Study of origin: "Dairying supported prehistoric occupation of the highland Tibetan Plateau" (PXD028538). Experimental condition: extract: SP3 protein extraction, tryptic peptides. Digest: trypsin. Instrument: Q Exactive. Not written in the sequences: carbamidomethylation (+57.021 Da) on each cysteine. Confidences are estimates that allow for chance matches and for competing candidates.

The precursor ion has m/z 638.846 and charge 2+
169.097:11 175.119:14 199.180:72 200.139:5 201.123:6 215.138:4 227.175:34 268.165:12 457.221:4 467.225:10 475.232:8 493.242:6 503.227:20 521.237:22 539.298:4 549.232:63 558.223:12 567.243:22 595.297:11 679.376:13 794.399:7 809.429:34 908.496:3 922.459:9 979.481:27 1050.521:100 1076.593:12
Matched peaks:
mz,ion
175.12,y1 +R
467.23,y3 +YE
679.38,y5 +LV
794.40,y6 +D
922.46,y8 +GA
979.48,y9 +G
1050.52,y10 +A
227.18,b2 +II
199.18,a2
Putative IDs:
#1 IIAGGADLVYER (confidence 99%)
Mods: none
Formula: C57H93N15O18
Calculated mass: 1275.6823 Da
Share of listed intensity explained: 53%
Precursor neutral mass: 1275.677 Da